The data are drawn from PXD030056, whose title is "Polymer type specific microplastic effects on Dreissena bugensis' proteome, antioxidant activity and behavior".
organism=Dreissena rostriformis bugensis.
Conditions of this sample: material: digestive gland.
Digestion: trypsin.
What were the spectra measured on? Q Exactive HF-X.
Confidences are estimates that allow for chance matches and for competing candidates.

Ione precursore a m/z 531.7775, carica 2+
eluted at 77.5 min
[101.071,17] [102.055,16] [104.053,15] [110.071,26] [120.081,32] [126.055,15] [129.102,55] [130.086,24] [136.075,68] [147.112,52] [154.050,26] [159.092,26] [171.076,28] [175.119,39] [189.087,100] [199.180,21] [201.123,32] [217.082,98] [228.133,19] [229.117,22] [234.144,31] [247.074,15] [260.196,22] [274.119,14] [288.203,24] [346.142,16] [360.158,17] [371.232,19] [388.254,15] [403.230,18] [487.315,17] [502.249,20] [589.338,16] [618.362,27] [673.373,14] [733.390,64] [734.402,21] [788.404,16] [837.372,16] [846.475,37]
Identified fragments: immonium Q = 101.071; immonium E = 102.055; immonium M = 104.053; y1-18 = 129.102; y1-17 = 130.086; y1 = 147.112; a2 = 189.087; ID-28 internal = 201.123; b2 = 217.082; VQ internal = 228.133; ID internal = 229.117; DM internal = 247.074; y2 = 260.196; DMV internal = 346.142; IDM internal = 360.158; y3-17 = 371.232; y3 = 388.254; y5 = 618.362; y6 = 733.390; y7 = 846.475
Candidate sequences:
1. SEIDMVQIK, confident
Modified residues: none
Chemical formula: C45H79N11O16S
Calculated mass: 1061.5427 Da
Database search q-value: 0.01
Residues the ladder does not order: S1-E2, M5-V6